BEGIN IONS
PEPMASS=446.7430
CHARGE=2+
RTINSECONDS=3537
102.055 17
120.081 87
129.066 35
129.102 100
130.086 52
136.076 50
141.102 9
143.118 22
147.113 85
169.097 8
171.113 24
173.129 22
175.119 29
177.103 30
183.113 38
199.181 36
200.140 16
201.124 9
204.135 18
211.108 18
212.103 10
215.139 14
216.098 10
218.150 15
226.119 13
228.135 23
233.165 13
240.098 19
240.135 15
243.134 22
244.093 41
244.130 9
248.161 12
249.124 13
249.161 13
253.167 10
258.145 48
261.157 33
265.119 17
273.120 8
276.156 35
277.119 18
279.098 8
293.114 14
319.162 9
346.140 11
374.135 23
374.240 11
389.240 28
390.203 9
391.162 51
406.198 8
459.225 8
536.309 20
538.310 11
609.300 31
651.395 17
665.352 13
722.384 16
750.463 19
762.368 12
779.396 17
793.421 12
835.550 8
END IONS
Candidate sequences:
1. LNEFLEK (favoured, 70%)
2. INEFLEK (outside chance, 25%)
The I/L forms fit the peaks equally well.
Observed mass: 891.471 Da
Interpreted peaks (best match): 102.055 imm. E, 120.081 imm. F, 129.102 y1-H2O, 130.086 y1-NH3, 147.113 y1, 200.140 a2, 211.108 b2-NH3, 228.135 b2, 258.145 y2-H2O, 276.156 y2, 389.240 y3, 390.203 y6(2+), 391.162 NEF internal, 536.309 y4, 665.352 y5, 762.368 y6-NH3, 779.396 y6

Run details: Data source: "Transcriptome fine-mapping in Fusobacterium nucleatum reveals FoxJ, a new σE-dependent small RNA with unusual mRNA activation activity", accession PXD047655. The sample was sourced from Fusobacterium nucleatum subsp. nucleatum ATCC 23726. Recorded for this sample: strain: ATCC 23726; material: cells; genome: NZ_CP028109.1. Protease for the digest: trypsin. The mass spectrometer used was Orbitrap Fusion, with HCD as the fragmentation method.